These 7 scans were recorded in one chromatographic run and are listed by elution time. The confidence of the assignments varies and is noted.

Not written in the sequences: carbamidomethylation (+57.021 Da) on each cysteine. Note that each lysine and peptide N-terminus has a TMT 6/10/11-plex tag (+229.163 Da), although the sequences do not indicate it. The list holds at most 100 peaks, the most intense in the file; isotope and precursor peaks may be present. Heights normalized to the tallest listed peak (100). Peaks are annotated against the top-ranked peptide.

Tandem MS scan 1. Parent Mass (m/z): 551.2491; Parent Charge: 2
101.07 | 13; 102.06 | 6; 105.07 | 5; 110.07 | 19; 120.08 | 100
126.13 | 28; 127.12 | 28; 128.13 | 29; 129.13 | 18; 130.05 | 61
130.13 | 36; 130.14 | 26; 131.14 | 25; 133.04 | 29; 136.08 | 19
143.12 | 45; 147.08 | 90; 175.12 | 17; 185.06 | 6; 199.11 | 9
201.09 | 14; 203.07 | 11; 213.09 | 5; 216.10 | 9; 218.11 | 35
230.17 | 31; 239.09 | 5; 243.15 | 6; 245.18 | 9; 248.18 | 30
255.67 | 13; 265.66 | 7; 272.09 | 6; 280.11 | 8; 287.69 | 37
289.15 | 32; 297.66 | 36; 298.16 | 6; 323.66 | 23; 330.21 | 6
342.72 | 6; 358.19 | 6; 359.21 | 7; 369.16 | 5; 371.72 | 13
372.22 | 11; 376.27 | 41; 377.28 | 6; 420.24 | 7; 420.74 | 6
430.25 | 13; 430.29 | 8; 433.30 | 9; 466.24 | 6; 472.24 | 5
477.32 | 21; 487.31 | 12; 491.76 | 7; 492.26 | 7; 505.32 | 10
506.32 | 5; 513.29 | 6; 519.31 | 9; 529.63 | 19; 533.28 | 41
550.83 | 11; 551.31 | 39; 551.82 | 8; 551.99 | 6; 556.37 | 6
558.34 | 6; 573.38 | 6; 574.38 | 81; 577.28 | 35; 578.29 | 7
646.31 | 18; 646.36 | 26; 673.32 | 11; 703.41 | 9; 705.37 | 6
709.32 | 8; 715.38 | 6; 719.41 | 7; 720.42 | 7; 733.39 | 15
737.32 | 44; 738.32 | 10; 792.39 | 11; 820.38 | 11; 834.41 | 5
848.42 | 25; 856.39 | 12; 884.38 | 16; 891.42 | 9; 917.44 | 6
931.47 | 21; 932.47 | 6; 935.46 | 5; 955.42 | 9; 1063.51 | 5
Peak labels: none
Sequence: no peptide assigned

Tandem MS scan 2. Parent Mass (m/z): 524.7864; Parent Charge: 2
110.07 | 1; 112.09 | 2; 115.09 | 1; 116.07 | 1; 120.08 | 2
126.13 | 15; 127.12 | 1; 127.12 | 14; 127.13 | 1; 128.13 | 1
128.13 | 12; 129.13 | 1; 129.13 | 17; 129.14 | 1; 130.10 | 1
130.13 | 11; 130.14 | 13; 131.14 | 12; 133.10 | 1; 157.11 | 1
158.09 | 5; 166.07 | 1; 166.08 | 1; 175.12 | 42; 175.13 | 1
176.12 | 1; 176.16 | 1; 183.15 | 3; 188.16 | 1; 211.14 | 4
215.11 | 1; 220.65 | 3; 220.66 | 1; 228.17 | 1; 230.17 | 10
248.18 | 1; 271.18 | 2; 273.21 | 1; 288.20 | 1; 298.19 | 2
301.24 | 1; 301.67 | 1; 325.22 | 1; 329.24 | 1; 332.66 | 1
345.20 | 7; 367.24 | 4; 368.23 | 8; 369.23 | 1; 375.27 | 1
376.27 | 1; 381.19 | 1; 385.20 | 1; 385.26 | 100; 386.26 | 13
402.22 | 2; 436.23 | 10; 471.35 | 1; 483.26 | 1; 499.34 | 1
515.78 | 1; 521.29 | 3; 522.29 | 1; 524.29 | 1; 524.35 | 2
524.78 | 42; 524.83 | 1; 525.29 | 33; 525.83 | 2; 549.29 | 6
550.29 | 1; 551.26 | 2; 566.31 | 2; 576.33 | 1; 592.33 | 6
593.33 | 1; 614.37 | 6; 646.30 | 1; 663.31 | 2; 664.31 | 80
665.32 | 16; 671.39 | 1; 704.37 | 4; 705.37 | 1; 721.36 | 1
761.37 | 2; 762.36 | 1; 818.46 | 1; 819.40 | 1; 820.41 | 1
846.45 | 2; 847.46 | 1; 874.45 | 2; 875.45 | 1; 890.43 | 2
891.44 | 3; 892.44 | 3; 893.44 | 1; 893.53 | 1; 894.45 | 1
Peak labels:
mz,ion
175.12,y1
288.20,y2
385.26,y3
704.37,y6
345.20,b1
402.22,b2
549.29,b3
664.31,b4
761.37,b5
874.45,b6
157.11,y1-H2O
158.09,y1-NH3
271.18,y2-NH3
367.24,y3-H2O
368.23,y3-NH3
483.26,y4-NH3
646.30,b4-H2O
521.29,a3
846.45,a6
515.78,p-H2O^2
524.78,p^2
183.15,PL-CO internal
211.14,PL internal
112.09,imm R-NH3
120.08,imm F
230.17,intact tag
126.13,reporter ion
127.12,reporter ion
127.12,reporter ion
127.13,reporter ion
128.13,reporter ion
128.13,reporter ion
129.13,reporter ion
129.13,reporter ion
129.14,reporter ion
130.13,reporter ion
130.14,reporter ion
131.14,reporter ion
176.12,y1 isotope
369.23,y3-NH3 isotope
386.26,y3 isotope
522.29,a3 isotope
550.29,b3 isotope
665.32,b4 isotope
705.37,y6 isotope
762.36,b5 isotope
847.46,a6 isotope
875.45,b6 isotope
Sequence: DGFDPLR
Match probability: 90%

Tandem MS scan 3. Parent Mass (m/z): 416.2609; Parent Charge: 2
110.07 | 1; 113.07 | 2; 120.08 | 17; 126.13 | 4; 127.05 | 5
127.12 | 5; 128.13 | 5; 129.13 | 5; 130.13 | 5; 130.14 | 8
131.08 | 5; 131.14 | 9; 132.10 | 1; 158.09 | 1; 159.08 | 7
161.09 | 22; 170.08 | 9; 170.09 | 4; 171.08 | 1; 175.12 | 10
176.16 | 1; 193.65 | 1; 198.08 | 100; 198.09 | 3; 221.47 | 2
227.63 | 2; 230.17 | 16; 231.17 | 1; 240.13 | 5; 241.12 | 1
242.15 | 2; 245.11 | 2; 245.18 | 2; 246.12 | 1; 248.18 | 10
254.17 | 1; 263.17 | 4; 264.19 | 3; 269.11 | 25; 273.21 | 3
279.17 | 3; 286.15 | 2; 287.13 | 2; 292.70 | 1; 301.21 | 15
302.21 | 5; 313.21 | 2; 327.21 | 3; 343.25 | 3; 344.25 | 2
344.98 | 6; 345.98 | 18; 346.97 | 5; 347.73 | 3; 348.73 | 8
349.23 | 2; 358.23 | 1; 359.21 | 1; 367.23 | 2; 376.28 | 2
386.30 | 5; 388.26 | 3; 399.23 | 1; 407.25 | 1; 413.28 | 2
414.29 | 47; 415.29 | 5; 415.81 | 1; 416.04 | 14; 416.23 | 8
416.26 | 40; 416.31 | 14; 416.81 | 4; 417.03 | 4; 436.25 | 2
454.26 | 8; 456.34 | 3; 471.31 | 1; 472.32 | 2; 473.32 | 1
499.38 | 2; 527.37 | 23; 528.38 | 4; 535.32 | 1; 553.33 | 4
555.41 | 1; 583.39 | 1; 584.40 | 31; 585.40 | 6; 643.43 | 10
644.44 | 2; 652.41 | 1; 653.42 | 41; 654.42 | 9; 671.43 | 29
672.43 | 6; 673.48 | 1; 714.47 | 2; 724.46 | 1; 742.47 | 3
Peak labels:
mz,ion
161.09,y2
301.21,b1
414.29,b2
527.37,b3
584.40,b4
671.43,b5
742.47,b6
287.13,y4-H2O
653.42,b5-H2O
724.46,b6-H2O
273.21,a1
386.30,a2
499.38,a3
643.43,a5
714.47,a6
407.25,p-H2O^2
416.26,p^2
131.08,SA-CO internal
159.08,SA internal
230.17,intact tag
126.13,reporter ion
127.12,reporter ion
128.13,reporter ion
129.13,reporter ion
130.13,reporter ion
130.14,reporter ion
131.14,reporter ion
231.17,intact tag isotope
302.21,b1 isotope
415.29,b2 isotope
528.38,b3 isotope
585.40,b4 isotope
644.44,a5 isotope
654.42,b5-H2O isotope
672.43,b5 isotope
Sequence: AILGSAA
Match probability: 80%

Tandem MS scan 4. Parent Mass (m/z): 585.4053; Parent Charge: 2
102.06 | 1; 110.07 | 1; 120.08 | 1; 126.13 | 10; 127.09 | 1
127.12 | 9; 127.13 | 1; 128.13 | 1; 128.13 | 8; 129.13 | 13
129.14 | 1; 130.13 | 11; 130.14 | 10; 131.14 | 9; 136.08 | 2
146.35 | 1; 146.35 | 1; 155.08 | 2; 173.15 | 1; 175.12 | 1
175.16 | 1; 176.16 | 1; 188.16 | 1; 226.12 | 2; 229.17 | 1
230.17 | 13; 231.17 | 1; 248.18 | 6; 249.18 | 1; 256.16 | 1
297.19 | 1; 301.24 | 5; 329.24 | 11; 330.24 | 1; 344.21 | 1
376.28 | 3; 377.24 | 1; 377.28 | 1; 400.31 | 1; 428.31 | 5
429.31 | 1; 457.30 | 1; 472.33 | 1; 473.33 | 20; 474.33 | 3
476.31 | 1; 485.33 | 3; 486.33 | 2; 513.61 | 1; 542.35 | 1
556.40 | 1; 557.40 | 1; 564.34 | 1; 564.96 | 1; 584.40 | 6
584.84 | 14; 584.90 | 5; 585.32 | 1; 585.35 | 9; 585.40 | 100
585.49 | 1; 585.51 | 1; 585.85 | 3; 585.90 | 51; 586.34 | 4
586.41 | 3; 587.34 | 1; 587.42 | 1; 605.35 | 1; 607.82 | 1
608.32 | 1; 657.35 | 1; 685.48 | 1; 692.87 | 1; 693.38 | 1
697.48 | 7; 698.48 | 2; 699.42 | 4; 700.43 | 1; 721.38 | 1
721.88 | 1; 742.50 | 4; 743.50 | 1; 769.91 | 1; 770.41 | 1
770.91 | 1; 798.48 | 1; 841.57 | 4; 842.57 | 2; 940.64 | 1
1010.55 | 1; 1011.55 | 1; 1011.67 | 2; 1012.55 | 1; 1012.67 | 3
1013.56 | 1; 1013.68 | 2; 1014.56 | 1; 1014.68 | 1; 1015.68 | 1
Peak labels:
mz,ion
376.28,y1
473.33,y2
685.48,y4
742.50,y5
841.57,y6
329.24,b1
428.31,b2
485.33,b3
697.48,b5
301.24,a1
400.31,a2
585.40,p^2
256.16,VGV internal
230.17,intact tag
126.13,reporter ion
127.12,reporter ion
127.13,reporter ion
128.13,reporter ion
128.13,reporter ion
129.13,reporter ion
129.14,reporter ion
130.13,reporter ion
130.14,reporter ion
131.14,reporter ion
231.17,intact tag isotope
330.24,b1 isotope
377.28,y1 isotope
429.31,b2 isotope
474.33,y2 isotope
698.48,b5 isotope
743.50,y5 isotope
842.57,y6 isotope
Sequence: VVGVIPK
Match probability: 35%

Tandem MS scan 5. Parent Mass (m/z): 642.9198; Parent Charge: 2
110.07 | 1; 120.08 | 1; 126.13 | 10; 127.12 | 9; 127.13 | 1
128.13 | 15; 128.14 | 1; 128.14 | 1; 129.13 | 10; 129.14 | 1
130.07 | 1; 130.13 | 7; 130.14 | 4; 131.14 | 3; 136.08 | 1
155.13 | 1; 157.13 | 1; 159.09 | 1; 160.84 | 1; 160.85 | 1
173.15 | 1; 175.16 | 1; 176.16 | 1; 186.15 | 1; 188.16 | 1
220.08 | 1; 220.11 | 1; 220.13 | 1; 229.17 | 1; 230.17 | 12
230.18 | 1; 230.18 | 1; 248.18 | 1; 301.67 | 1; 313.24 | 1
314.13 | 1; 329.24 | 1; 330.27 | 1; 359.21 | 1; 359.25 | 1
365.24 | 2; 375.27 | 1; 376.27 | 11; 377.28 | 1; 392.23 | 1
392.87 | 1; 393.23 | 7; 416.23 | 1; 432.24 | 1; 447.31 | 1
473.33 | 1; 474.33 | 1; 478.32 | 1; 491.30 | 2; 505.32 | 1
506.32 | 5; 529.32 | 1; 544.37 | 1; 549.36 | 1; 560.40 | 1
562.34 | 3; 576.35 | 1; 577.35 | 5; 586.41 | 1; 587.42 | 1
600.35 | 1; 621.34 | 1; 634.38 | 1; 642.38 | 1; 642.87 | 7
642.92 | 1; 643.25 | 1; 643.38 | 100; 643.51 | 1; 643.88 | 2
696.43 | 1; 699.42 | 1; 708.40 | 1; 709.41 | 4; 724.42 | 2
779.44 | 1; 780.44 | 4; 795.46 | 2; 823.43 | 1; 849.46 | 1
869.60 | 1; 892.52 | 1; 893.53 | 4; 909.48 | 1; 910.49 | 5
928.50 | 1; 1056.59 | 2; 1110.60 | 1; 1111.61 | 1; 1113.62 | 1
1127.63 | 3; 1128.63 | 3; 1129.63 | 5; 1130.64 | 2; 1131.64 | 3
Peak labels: none
Sequence: unidentified
Several fragments fit a peptide of similar m/z: YLAFADK, 2+, precursor 643.38. Ions: y1 376.27, y2 491.30, b2 506.32, y3 562.34, b3 577.35, y4 709.41, b4 724.42, y5 780.44, b5 795.46, y6 893.53, b6 910.49

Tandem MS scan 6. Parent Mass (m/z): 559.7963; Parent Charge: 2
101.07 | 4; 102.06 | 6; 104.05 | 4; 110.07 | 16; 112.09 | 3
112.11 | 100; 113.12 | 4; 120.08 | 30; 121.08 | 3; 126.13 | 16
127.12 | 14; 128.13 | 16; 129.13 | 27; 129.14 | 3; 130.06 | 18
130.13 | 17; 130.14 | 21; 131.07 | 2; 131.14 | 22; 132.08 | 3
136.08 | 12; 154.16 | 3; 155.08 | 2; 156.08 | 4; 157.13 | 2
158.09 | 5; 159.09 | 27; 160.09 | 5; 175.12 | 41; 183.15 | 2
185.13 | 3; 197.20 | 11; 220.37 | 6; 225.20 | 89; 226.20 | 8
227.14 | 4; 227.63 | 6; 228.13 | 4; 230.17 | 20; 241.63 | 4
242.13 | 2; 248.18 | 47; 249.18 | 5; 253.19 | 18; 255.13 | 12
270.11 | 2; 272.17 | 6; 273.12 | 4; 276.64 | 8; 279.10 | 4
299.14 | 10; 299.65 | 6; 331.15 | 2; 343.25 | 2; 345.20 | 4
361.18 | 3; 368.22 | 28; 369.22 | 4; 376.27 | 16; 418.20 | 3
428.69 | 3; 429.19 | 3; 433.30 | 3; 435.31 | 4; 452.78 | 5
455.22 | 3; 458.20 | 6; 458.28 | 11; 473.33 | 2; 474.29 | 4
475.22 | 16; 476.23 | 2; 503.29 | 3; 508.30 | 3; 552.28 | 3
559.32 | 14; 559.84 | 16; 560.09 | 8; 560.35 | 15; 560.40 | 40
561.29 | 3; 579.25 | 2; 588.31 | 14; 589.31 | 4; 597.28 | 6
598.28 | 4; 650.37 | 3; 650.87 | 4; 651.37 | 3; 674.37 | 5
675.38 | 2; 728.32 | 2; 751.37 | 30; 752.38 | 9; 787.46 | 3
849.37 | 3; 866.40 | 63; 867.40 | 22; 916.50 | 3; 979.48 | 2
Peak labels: none
Sequence: no peptide assigned

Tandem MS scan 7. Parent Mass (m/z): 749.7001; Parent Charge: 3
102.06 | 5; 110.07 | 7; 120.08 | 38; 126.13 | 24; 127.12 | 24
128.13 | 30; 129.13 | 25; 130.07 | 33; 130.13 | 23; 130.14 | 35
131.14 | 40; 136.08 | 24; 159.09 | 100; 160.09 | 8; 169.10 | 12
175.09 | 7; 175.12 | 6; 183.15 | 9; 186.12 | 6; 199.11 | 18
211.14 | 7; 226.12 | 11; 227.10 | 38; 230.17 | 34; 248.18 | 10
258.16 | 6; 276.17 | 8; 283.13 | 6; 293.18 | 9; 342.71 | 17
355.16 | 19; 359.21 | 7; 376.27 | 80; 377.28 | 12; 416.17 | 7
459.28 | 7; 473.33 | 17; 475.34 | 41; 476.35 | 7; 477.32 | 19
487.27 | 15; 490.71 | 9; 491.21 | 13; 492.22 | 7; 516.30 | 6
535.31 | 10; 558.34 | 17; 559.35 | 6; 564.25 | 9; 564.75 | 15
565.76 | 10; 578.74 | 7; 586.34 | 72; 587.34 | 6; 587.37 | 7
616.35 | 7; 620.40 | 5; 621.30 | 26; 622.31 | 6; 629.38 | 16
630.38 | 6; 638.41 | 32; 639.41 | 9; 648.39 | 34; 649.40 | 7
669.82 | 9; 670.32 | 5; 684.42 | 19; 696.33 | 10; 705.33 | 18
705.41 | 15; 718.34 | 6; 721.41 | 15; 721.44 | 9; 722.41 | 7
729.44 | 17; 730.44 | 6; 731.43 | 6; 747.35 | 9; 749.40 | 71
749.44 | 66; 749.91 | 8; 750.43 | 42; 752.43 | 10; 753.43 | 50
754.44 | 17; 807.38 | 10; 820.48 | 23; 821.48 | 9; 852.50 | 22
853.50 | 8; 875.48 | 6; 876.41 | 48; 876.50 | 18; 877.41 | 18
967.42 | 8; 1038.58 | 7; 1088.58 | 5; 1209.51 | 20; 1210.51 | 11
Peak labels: none
Sequence: no peptide assigned

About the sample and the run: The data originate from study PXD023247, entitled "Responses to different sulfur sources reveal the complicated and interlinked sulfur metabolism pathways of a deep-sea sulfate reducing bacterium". Sample origin: Oceanidesulfovibrio marinus. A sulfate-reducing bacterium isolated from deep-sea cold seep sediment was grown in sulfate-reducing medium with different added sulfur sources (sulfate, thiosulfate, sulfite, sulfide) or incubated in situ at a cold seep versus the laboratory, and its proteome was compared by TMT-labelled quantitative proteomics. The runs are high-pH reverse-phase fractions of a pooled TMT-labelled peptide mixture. Sample conditions: run type: fraction series; strain: CS1; material: cells. Digestion enzyme: trypsin. Recorded with HCD fragmentation (instrument: Q Exactive Plus).